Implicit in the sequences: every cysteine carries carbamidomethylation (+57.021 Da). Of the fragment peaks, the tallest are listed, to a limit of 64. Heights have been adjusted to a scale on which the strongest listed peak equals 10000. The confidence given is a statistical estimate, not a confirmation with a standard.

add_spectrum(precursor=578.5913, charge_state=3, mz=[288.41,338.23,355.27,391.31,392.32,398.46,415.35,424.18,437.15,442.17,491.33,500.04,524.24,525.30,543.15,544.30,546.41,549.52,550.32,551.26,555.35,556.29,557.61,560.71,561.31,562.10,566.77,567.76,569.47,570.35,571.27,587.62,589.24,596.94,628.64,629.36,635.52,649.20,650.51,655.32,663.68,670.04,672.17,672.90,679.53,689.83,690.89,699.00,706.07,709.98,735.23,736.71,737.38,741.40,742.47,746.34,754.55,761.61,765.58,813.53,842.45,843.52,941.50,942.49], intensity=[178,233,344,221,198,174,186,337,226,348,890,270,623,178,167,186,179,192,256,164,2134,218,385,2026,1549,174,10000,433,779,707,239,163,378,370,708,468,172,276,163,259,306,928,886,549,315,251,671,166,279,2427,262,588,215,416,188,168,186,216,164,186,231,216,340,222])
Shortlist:
* ENESFQWGTMSVYR [confident, 99%]
PTMs: none | Matched intensity: 17% | Neutral mass: 1732.752 Da | Order taken from the database: E1-Q6, W7-T9, Y13-R14
Labelled peaks:
338.23 → y2 +YR
437.15 → y3 +V
524.24 → y4 +S
655.32 → y5 +M
735.23 → b6
491.33 → y8-H2O^2+
555.35 → y9-H2O^2+
672.17 → y11-H2O^2+
442.17 → b4-H2O
589.24 → b5-H2O
525.30 → y4 13C

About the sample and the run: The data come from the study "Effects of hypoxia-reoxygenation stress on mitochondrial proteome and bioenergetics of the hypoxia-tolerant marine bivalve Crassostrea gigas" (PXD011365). The sample was prepared from Magallana gigas. The protein sample was treated with trypsin for digestion. Low-resolution MS/MS; allow 0.5 m/z on fragment masses.